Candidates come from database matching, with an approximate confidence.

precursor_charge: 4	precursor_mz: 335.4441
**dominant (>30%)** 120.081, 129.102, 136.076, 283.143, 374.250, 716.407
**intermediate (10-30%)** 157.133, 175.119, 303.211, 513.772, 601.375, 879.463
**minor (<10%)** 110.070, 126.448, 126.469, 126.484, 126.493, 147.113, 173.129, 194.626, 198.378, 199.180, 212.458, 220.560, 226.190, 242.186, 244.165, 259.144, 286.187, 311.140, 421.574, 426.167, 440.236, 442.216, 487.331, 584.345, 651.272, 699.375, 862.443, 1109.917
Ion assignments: 175.119 y1 +R | 303.211 y2 +K | 374.250 y3 +A | 487.331 y4 +L | 601.375 y5 +N | 716.407 y6 +D | 879.463 y7 +Y | 440.236 y7²⁺ | 513.772 y8²⁺ +F | 286.187 y2-NH3 | 584.345 y5-NH3 | 699.375 y6-NH3 | 862.443 y7-NH3 | 157.133 a2 | 242.186 int LK | 283.143 int FY-CO | 311.140 int FY | 426.167 int FYD | 120.081 Imm-F | 136.076 Imm-Y
Proposed sequence: ALKFYDNLAKR, probability 99%
Mods: none; Molecular formula: C62H99N17O16; Monoisotopic mass: 1337.7456 Da; Precursor mass error: +1.3 ppm; Intensity explained: 70%; Bond coverage: 8 of 10; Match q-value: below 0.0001; Precursor neutral mass: 1337.747 Da; Residues the ladder does not order: A1-K3

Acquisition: The sample was sourced from Sordaria macrospora. Conditions of this sample: strain: R19027 (wild type); genotype: wild type; genome: PRJNA391581; material: mycelium; time: 7 days; medium: BMM liquid medium; method: trypsin digestion, pH 8. The peptides result from digestion with trypsin.